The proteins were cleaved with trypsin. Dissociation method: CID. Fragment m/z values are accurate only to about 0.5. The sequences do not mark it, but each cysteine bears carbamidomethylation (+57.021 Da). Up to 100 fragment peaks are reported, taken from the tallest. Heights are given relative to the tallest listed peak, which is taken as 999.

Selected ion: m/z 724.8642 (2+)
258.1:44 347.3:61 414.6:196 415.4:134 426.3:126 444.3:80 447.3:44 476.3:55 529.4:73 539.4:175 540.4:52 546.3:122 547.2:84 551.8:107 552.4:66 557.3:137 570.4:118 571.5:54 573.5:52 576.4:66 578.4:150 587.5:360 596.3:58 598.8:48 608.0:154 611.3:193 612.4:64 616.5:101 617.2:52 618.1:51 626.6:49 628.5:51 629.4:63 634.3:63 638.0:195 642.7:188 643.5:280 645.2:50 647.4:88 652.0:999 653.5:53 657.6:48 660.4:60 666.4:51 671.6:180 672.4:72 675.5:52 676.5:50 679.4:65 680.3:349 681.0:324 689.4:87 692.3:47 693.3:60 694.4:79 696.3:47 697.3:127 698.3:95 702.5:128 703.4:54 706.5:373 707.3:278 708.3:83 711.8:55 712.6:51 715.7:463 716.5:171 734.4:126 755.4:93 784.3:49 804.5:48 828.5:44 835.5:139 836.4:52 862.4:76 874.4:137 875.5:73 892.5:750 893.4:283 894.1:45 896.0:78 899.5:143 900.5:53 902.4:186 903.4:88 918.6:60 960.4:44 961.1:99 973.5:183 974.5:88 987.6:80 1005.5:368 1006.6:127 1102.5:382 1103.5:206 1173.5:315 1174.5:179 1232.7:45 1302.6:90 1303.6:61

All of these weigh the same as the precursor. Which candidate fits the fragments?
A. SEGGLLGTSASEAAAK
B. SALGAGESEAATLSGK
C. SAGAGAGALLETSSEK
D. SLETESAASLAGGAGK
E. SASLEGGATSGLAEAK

Best fit: A
Matched b and y ions stand at 14 for A, 4 for B, 7 for C, 6 for D and 7 for E.

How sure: high, 99%
Peak annotations: 892.5 y10, 715.7 prec-H2O²⁺, 1005.5 y11, 893.4 y10 13C, 539.4 b6-H2O, 835.5 y9, 874.4 y10-H2O, 557.3 b6, 697.3 b8-H2O, 1006.6 y11 13C, 426.3 b5-H2O, 734.4 y8, 1302.6 b15, 647.4 y7, 444.3 b5, 987.6 y11-H2O, 529.4 a6, 576.4 y6, 629.4 y7-H2O, 1303.6 b15 13C, 596.3 b7-H2O, 540.4 b6-H2O 13C, 836.4 y9 13C, 784.3 b9-H2O, 1232.7 y14, 960.4 b11